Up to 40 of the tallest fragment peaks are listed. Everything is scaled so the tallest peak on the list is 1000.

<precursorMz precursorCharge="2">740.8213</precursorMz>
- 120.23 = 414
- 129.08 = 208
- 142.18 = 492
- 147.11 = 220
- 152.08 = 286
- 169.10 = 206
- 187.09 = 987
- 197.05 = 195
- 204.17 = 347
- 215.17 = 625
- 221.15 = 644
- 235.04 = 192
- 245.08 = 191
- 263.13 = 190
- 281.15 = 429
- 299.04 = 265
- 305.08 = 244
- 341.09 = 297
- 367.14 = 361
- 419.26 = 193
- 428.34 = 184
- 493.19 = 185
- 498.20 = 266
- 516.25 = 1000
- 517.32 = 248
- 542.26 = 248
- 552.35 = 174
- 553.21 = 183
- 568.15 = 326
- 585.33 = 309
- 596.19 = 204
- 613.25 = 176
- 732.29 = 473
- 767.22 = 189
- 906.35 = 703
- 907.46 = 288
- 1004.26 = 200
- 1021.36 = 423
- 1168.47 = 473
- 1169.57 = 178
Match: LTFDSSFS[+79.9663]PNTGK
Match confidence: probable, 95%
Other candidates: nothing close
PTMs: phosphorylation on S8
Chemical formula: C62H94N15O25P
Intensity explained: 59%
Backbone bonds with an ion: 7 of 12
Protein match: Non-selective voltage-gated ion channel VDAC1 (Vdac1, Q60932)
Position in protein: 110-122
Organism: Mus musculus
Measured neutral mass: 1479.628 Da
Residues the ladder does not order: L1-T2, F3-D4, S5-S8
Marked peaks: y1 = 147.11 | y2 = 204.17 | y3 = 305.08 | y4 = 419.26 | y5 = 516.25 | y9 = 1004.26 | b2 = 215.17 | y1-H2O = 129.08 | y5-H2O = 498.20 | y6-H3PO4 = 585.33 | y7-H3PO4^2 = 367.14 | y9-H3PO4 = 906.35 | y10-H3PO4 = 1021.36 | y11-H3PO4 = 1168.47 | b2-H2O = 197.05 | a2 = 187.09 | Imm-F = 120.23 | y5 isotope = 517.32 | y9-H3PO4 isotope = 907.46 | y11-H3PO4 isotope = 1169.57

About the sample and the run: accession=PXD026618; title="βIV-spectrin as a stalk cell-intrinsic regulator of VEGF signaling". Organism of origin: Mus musculus. Conditions of this sample: material: endothelial cells; extract: phosphopeptide enrichment, Fe-NTA. The peptides were measured on Orbitrap Fusion Lumos. The fragment scans are low resolution (about ±0.5 m/z).